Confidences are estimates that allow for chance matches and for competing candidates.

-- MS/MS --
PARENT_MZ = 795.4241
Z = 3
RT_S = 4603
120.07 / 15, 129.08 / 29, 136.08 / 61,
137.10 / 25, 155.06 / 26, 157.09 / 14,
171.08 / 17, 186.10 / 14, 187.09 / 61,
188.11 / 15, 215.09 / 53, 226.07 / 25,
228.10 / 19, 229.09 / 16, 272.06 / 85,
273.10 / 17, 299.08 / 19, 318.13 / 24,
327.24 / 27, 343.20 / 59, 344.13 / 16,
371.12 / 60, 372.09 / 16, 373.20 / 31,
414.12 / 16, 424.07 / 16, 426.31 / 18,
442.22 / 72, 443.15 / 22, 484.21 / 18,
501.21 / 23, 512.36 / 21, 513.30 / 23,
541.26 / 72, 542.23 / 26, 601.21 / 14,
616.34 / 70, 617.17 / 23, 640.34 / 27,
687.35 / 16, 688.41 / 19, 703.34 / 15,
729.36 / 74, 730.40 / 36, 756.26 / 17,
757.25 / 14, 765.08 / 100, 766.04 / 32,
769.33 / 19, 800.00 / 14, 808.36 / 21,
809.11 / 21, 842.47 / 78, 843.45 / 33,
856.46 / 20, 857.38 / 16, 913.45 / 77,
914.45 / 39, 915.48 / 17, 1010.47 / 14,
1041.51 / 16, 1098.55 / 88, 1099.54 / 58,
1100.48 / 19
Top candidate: DVGVAVVESPGYLGQALLDQFAK[+8.0142], 0.99
Formula: C102[13C]6H170N24[15N]2O34
Calculated mass: 2383.2515 Da
Error: -0.4 ppm
Intensity explained: 71%
Backbone bonds with an ion: 19 of 22
Protein: Succinate--CoA ligase [ADP-forming] subunit alpha, mitochondrial (LSC1, P53598)
Residues: 305-327
Protein's organism: Saccharomyces cerevisiae
Order not shown by the fragments: D1-V2, P10-G11, Y12-L13
Peak labels: immonium F (120.07), immonium Y (136.08), y1 (155.06), a2 (187.09), b2 (215.09), y2 (226.07), b3 (272.06), b4 (371.12), b4+i (372.09), y3 (373.20), b5 (442.22), b5+i (443.15), y4-NH3 (484.21), y4 (501.21), a6 (513.30), b6 (541.26), b6+i (542.23), y5 (616.34), y5+i (617.17), b7 (640.34), y6 (729.36), y6+i (730.40), y14(2+) (765.08), b8 (769.33), y15(2+) (808.36), y7 (842.47), y7+i (843.45), b9 (856.46), y8 (913.45), y8+i (914.45), b11 (1010.47), y9 (1041.51), y10 (1098.55), y10+i (1099.54)

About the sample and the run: The sample is from Saccharomyces cerevisiae. Protease: trypsin. For these measurements the instrument was Orbitrap Fusion and fragmentation was done by HCD. The fragment scans are low resolution (about ±0.5 m/z).